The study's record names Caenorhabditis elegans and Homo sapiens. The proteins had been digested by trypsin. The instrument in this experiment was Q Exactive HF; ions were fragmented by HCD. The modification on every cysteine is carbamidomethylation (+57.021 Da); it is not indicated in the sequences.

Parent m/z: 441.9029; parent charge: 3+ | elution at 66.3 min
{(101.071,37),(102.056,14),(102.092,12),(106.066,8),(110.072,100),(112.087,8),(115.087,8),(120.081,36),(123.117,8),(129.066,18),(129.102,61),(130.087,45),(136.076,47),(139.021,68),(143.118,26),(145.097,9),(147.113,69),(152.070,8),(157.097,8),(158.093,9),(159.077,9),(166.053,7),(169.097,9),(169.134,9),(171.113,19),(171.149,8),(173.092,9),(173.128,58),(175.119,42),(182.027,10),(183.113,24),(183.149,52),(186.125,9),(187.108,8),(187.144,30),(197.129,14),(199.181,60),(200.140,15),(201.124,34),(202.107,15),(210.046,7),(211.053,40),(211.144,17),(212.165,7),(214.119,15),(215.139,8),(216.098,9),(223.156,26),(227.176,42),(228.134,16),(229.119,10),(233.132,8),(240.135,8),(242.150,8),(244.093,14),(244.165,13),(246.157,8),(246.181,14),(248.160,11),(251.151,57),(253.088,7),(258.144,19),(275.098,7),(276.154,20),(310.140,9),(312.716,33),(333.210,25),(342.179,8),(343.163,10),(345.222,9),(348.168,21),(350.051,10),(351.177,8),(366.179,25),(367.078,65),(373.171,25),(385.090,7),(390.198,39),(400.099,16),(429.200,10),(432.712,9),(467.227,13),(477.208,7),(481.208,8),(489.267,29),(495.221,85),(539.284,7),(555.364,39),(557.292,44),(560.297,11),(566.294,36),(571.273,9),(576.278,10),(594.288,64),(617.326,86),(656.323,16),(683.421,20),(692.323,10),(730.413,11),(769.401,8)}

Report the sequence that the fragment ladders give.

Since the precursor at m/z 441.9029 has charge 3+, its neutral mass is 1322.687 Da.

Start at 19.018 (water plus a proton) and follow the y series from the C-terminus:
y1 147.113: +128.095 = K
y2 276.154: +129.041 = E
y3 390.198: +114.044 = N
y4 489.267: +99.069 = V
y? 617.326: +128.059 = a mass that would fit Q, or A + G
y? 730.413: +113.087 = L/I
Intact peptide (MH+) less the final y ion: 593.28 = an unread stretch

b ladder (N-terminus first), start = proton (1.007):
b2 251.151: +250.144 = a mass that would fit H + L/I
b3 366.179: +115.028 = D
b4 495.221: +129.042 = E
b5 594.288: +99.067 = V

Result: [250.144 Da]DEVL[128.059 Da]VNEK, incomplete where a mass is shown. L = Leu or Ile.

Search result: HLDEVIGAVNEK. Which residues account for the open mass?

250.144 = HL (calculated 250.143)
128.059 = GA (calculated 128.059)
Peptide mass: 1322.683 Da (calculated).

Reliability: 99%
Matched peaks: 102.06 = imm. E, 110.07 = imm. H, 129.10 = y1-H2O, 130.09 = y1-NH3, 147.11 = y1, 223.16 = a2, 228.13 = internal GAV, 242.15 = internal IGA, 251.15 = b2, 258.14 = y2-H2O, 276.15 = y2, 342.18 = internal GAVN, 343.16 = internal VNE, 348.17 = b3-H2O, 366.18 = b3, 373.17 = y3-NH3, 390.20 = y3, 467.23 = a4, 477.21 = b4-H2O, 489.27 = y4, 495.22 = b4, 566.29 = a5, 576.28 = b5-H2O, 594.29 = b5, 617.33 = y6, 730.41 = y7